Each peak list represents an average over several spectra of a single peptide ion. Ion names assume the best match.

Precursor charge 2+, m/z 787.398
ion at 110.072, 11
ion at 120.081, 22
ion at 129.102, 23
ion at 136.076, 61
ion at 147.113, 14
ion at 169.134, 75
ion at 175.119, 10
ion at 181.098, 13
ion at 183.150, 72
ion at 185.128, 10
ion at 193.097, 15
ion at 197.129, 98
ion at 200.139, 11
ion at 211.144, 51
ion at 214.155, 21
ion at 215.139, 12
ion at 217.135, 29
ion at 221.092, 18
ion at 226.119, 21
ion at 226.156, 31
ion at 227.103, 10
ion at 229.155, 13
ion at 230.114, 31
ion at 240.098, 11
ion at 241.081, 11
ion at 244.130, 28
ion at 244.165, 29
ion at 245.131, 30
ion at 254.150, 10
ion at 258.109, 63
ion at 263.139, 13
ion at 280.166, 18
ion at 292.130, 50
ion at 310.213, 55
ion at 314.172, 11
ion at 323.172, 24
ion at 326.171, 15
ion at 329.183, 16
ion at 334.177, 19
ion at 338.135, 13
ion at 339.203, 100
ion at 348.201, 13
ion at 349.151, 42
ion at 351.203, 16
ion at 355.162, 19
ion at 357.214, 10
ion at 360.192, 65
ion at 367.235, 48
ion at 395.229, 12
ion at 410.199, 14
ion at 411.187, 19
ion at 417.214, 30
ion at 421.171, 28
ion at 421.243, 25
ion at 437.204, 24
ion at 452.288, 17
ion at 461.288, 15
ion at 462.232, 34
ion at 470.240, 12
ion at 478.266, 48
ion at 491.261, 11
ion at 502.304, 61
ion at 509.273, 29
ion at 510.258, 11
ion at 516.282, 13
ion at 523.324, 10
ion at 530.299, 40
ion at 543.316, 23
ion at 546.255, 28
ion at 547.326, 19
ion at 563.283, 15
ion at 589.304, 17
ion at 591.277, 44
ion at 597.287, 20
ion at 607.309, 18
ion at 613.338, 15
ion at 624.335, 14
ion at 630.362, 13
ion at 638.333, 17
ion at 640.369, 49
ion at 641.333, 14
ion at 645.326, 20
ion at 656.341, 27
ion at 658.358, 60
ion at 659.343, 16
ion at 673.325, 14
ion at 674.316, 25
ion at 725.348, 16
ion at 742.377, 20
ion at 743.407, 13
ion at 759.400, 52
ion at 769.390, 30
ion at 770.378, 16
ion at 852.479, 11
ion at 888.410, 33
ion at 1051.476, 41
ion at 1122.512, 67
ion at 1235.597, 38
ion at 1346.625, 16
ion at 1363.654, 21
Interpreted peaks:
147.113 y1 +K
395.229 y3 +TF
510.258 y4 +D
597.287 y5 +S
725.348 y6 +Q
888.410 y7 +Y
1051.476 y8 +Y
1122.512 y9 +A
1235.597 y10 +I
1363.654 y11 +Q
211.144 b2 +PL
339.203 b3 +Q
452.288 b4 +I
523.324 b5 +A
129.102 y1-H2O
1346.625 y11-NH3
673.325 y11-H2O++
183.150 a2
120.081 imm. F
136.076 imm. Y
Peptide: PLQIAYYQSDTFK (0.99)
Modified residues: none | Elemental formula: C74H108N16O22 | Explained intensity: 24% | Bond coverage: 10 of 12

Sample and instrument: Source organism: Escherichia coli. The experiment used HCD for fragmentation.